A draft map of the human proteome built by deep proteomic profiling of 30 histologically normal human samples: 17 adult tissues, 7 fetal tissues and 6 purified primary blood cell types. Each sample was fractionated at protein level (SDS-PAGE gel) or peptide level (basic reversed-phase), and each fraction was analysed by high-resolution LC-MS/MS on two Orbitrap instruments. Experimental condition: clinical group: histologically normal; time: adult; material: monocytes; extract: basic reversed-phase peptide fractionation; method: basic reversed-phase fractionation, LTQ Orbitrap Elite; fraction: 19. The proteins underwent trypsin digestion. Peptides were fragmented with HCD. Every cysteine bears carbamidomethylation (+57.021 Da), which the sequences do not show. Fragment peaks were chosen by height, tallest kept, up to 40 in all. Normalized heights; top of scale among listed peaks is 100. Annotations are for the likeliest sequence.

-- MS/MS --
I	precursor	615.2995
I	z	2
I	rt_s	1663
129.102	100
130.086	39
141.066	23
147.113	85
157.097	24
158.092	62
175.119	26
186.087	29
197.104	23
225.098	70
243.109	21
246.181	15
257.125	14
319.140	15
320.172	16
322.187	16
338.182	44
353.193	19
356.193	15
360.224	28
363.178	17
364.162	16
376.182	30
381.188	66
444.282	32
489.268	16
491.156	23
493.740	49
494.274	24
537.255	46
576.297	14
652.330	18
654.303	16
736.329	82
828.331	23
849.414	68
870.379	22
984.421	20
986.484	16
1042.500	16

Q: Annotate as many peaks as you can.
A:
y1: 147.113
y2: 246.181
y3: 360.224
y5: 576.297
y6: 736.329
y7: 849.414
y8²⁺: 493.740
y9²⁺: 537.255
b1: 157.097
b3: 381.188
b4: 494.274
b5: 654.303
b7: 870.379
b8: 984.421
y1-NH3: 130.086
b3-H2O: 363.178
a1: 129.102
a3: 353.193
SH-CO internal: 197.104
SH internal: 225.098
SHI-H2O internal: 320.172
SHI internal: 338.182
CTDN internal: 491.156

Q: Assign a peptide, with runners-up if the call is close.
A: (+43.01)-ISHICTDNVK
Estimated confidence: 99%

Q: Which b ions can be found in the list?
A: b1, b3, b4, b5, b7 and b8.

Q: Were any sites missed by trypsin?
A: Missed cleavages: none.

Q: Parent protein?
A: Phosphatidylinositol 3,4,5-trisphosphate 5-phosphatase 1 (INPP5D, Q92835), residues 502 to 511.

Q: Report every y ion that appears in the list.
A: y1, y2, y3, y5, y6, y7, y8 and y9.